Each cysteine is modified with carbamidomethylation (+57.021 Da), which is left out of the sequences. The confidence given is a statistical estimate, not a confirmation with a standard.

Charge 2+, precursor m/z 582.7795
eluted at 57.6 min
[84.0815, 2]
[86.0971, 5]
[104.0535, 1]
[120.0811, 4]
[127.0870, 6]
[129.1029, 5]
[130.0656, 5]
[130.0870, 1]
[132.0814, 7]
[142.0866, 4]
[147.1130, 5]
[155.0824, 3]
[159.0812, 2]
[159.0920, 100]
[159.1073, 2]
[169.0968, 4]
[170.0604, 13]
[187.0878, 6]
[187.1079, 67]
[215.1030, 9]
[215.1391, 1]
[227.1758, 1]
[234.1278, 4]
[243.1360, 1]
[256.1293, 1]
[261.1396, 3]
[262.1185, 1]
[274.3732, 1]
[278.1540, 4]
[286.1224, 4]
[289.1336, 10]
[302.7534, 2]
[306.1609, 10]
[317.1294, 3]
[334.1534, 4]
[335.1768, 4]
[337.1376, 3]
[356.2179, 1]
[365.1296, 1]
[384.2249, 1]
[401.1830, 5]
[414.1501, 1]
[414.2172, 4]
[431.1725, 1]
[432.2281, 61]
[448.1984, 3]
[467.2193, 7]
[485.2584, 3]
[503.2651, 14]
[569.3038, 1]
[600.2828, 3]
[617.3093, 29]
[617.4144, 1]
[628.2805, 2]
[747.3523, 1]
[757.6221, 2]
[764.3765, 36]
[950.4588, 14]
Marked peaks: 84.0815 [imm(K-NH3)], 104.0535 [imm(M)], 120.0811 [imm(F)], 127.0870 [int PG-CO], 129.1029 [y1-H2O], 130.0870 [y1-NH3], 147.1130 [y1], 155.0824 [int PG], 159.0920 [imm(W)], 169.0968 [int AP], 187.1079 [a2], 215.1030 [b2], 262.1185 [int FN], 278.1540 [y2], 286.1224 [int PGM], 306.1609 [int WF-CO], 334.1534 [int WF], 335.1768 [y3], 401.1830 [b3], 414.2172 [y4-H2O], 432.2281 [y4], 448.1984 [int WFN], 467.2193 [y8-NH3++], 503.2651 [y5], 600.2828 [y6-NH3], 617.3093 [y6], 747.3523 [y7-NH3], 764.3765 [y7], 950.4588 [y8]
Candidate: DVWFNAPGMK
Estimated confidence: 99%
Backbone bonds with an ion: 8 of 9
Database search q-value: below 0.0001
Precursor neutral mass: 1163.544 Da
Residues whose order the peaks leave open: D1-V2

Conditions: Sampled organism(s): Drosophila melanogaster. Conditions of this sample: material: flight muscle. The digest was prepared with trypsin. Fragmentation: HCD; instrument: Q Exactive HF.